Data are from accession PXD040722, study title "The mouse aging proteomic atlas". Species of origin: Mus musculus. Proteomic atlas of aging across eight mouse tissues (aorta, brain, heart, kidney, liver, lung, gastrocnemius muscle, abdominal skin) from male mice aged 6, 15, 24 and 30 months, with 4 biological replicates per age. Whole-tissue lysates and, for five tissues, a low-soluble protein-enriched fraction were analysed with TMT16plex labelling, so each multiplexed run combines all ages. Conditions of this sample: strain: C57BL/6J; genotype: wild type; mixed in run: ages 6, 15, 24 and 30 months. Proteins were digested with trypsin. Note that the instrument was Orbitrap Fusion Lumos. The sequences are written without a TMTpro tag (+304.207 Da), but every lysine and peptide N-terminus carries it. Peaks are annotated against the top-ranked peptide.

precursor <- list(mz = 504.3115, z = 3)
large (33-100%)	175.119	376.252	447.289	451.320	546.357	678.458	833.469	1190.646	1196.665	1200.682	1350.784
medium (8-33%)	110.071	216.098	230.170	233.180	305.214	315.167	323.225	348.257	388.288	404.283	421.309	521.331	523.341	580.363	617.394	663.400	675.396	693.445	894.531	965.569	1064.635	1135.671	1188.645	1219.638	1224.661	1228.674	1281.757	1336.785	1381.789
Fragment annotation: 175.119 = y1 +R, 678.458 = y3 +AK, 894.531 = y5 +TD, 965.569 = y6 +A, 1064.635 = y7 +V, 1135.671 = y8 +A, 376.252 = b1 +A, 447.289 = b2 +A, 546.357 = b3 +V, 617.394 = b4 +A, 833.469 = b6 +TD, 348.257 = a1, 305.214 = whole tag
First choice: AAVATDAKR
P(correct): 0.99
Mods: only the fixed ones
Chemical formula: C53[13C]14H117N15[15N]4O19
Mass error: +0.2 ppm
Bond coverage: 6 of 8
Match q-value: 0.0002
Protein match: Glutathione hydrolase 1 proenzyme (Ggt1, Q60928)
Residues: 40-48
Taxon: Mus musculus